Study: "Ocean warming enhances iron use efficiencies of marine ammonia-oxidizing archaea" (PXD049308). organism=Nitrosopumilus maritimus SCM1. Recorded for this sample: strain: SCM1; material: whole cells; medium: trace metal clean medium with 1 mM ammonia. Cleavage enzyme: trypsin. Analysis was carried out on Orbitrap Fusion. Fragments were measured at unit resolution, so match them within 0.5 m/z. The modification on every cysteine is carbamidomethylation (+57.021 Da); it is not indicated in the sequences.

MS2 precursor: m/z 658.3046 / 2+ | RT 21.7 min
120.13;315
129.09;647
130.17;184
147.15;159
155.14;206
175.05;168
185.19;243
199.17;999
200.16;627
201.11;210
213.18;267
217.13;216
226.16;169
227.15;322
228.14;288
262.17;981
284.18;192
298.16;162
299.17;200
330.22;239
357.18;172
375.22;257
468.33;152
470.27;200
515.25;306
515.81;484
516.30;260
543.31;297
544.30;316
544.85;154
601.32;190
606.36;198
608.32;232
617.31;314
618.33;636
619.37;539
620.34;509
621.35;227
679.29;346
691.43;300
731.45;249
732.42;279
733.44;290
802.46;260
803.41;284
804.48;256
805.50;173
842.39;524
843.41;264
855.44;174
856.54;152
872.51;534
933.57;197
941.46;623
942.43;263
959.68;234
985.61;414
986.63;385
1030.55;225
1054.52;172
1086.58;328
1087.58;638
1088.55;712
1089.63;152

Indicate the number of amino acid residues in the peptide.
It has 11 residues.

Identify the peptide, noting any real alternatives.
1. FNIVYAGDCEK (98%)

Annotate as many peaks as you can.
y1-H2O 129.09, y1 147.15, b2 262.17, b3-H2O 357.18, b3 375.22, y5 608.32, y6 679.29, y7 842.39, y7 iso1 843.41, y8 941.46, y8 iso1 942.43, y9 1054.52